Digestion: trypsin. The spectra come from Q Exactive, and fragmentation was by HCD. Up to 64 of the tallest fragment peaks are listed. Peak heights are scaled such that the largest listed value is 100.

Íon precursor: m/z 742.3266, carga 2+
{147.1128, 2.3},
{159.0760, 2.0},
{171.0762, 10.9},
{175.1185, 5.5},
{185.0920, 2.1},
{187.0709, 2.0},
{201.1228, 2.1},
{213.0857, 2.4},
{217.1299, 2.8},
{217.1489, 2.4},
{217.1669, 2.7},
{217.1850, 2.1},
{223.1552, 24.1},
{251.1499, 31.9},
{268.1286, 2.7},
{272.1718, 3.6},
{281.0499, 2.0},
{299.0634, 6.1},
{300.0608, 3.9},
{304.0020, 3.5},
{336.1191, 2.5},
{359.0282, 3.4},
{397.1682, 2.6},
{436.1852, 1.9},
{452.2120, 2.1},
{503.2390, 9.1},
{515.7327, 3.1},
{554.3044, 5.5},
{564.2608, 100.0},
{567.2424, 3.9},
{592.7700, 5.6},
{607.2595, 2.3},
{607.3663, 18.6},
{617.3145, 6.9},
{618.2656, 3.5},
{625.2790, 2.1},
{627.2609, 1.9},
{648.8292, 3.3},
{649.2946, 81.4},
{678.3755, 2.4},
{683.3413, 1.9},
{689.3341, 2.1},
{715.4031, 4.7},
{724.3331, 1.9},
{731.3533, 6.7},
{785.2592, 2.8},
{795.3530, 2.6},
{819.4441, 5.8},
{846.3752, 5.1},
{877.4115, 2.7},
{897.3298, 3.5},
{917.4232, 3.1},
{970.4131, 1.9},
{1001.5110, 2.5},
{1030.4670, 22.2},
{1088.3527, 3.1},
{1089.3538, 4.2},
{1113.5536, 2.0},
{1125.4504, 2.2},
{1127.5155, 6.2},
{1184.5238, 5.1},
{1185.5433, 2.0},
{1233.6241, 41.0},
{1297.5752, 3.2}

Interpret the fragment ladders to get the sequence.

Neutral mass 1482.639 Da (precursor m/z 742.3266, 2+).

From the C-terminus, the y series, with water plus one proton (19.018) as its origin:
y1 175.1185: +156.1007 = R
y2 272.1718: +97.0533 = P
y4 503.2390: +231.0672 = a gap (could be A + C(+57.02), in either order)
y5 618.2656: +115.0266 = D
y6 731.3533: +113.0877 = L/I
y7 846.3752: +115.0219 = D
y8 917.4232: +71.0480 = A
y9 1030.4670: +113.0438 = P(+15.99)
y10 1127.5155: +97.0485 = P
y11 1184.5238: +57.0083 = G
y12 1297.5752: +113.0514 = P(+15.99)
MH+ minus the last y ion: 186.07 = a gap (could be W, or A + D, or E + G, in either order)

Reading the b ions from the N-terminus, with a proton (1.007) as the start:
b(n) 187.0709: +186.0636 = a gap (could be W, or A + D, or E + G, in either order)
b(n) 567.2424: +380.1715 = a gap, left open

That gives {186.0636}P[Oxidation]GPP[Oxidation]ADLD{231.0672}PR; these steps do not settle the rest. I and L are not distinguished.

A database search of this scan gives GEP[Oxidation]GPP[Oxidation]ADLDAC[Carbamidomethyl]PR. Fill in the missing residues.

Gap 186.0636 -> GE (186.064)
Gap 231.0672 -> AC[Carbamidomethyl] (231.068)
Whole peptide: calculated 1482.641 Da, measured 1482.639.

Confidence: good
Annotated peaks:
175.1185,y1
272.1718,y2
503.2390,y4
618.2656,y5
731.3533,y6
846.3752,y7
917.4232,y8
1030.4670,y9
515.7327,y9(2+)
1127.5155,y10
564.2608,y10(2+)
1184.5238,y11
592.7700,y11(2+)
1297.5752,y12
649.2946,y12(2+)
187.0709,b2
567.2424,b6
436.1852,b5-H2O
159.0760,a2
171.0762,internal-P[Oxidation]G
185.0920,internal-P[Oxidation]A
268.1286,internal-P[Oxidation]GP
397.1682,internal-EP[Oxidation]GP
452.2120,internal-P[Oxidation]GPP[Oxidation]A
625.2790,internal-PP[Oxidation]ADLD